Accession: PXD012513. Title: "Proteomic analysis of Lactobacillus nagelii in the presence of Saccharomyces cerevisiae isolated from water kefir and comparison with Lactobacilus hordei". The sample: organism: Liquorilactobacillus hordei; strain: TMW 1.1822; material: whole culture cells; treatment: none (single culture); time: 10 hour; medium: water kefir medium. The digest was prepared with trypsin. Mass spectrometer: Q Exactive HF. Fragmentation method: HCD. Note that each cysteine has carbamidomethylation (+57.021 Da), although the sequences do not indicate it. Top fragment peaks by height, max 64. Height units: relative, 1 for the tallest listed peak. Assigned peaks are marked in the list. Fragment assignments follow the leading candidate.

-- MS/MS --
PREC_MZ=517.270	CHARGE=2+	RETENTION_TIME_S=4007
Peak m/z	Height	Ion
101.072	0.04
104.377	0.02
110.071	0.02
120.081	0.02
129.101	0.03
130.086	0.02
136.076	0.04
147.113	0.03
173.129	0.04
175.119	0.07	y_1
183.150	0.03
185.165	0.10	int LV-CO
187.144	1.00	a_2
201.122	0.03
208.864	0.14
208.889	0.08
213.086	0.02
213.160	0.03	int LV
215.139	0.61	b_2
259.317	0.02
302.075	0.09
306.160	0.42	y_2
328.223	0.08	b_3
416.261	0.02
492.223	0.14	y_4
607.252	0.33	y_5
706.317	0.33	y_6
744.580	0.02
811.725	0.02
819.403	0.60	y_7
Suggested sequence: TLLVDADMR, probability 99%
Chemical formula: C43H76N12O15S
Monoisotopic mass: 1032.5274 Da
Cleavages seen: 6 of 8
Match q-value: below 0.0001
Measured neutral mass: 1032.525 Da